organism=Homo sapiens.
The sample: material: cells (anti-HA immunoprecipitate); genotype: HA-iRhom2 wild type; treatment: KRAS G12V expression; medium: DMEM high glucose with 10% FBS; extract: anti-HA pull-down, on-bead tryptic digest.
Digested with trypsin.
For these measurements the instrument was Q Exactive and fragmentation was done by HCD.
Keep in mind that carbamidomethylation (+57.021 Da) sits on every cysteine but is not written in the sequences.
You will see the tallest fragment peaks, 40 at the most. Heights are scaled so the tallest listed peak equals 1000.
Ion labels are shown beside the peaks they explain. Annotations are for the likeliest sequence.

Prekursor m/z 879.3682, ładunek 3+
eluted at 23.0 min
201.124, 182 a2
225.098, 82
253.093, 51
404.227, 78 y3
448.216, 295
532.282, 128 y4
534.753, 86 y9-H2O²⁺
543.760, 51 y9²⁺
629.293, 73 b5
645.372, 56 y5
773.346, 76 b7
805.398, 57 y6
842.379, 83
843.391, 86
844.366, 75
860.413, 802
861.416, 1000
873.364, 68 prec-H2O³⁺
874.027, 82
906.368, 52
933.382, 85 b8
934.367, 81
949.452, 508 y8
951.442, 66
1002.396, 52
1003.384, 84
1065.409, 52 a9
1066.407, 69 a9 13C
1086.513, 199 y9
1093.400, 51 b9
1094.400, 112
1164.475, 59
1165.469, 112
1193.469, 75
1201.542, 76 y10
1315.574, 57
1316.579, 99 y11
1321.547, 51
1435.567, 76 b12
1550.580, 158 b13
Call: DLERDSGCCVQN(+0.98)DHSGCIQTQR (70%); DLERDSGCCVQ(+0.98)NDHSGCIQTQR (20%)
The doubt is over which residue is modified.
Protein's organism: Homo sapiens | Observed mass: 2635.083 Da